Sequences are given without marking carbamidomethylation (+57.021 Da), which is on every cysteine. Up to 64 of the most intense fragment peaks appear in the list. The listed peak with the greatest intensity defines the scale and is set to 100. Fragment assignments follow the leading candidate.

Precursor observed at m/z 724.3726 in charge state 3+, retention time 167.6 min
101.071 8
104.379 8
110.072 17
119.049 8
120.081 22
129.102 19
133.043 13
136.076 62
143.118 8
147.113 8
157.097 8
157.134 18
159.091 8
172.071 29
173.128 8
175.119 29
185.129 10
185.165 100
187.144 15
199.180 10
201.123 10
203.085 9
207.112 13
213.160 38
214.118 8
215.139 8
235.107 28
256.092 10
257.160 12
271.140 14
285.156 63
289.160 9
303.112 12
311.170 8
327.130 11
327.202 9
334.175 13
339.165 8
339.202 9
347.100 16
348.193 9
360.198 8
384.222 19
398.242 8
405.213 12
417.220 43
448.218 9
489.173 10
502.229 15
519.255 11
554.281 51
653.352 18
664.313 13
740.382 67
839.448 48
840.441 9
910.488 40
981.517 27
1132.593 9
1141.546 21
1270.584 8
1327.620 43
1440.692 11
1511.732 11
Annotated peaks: a2 at 185.17, y7 at 740.38, int NGL at 285.16, imm(Y) at 136.08, y5 at 554.28, y8 at 839.45, y13 at 1327.62, y4 at 417.22, y9 at 910.49, b2 at 213.16, int NG at 172.07, y1 at 175.12, int YA at 235.11, y10 at 981.52, y11 at 1141.55, b4 at 384.22, int AI-CO at 157.13, y6 at 653.35, imm(H) at 110.07, int GEC at 347.10, int VNG at 271.14, int YA-CO at 207.11, imm(C(cam)) at 133.04, int GLY at 334.18, y13++ at 664.31, int GLYA at 405.21, int CAA at 303.11, y15 at 1511.73, y14 at 1440.69, int AI at 185.13, int NGLY at 448.22, int LYA at 348.19, y2 at 289.16, b3 at 327.20, int VN at 214.12, y3 at 360.20, y12 at 1270.58
First choice: IVNGLYAIGECAAVSVHGANR
Confidence: 99%
Alternative assignments: none found
PTMs: only the fixed ones; Backbone bonds with an ion: 18 of 20; Source protein: Succinate dehydrogenase flavoprotein subunit (sdhA, A0ABR4RIV5); Position in protein: 382-402; Species: Bordetella bronchiseptica; Observed mass: 2170.096 Da; Stretches of unproven order: I1-V2, L5-Y6

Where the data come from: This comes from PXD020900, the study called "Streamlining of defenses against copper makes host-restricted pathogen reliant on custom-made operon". The sample was sourced from Bordetella bronchiseptica. Recorded for this sample: material: cells; medium: Stainer-Scholte medium. enzyme=trypsin. MS instrument: Q Exactive.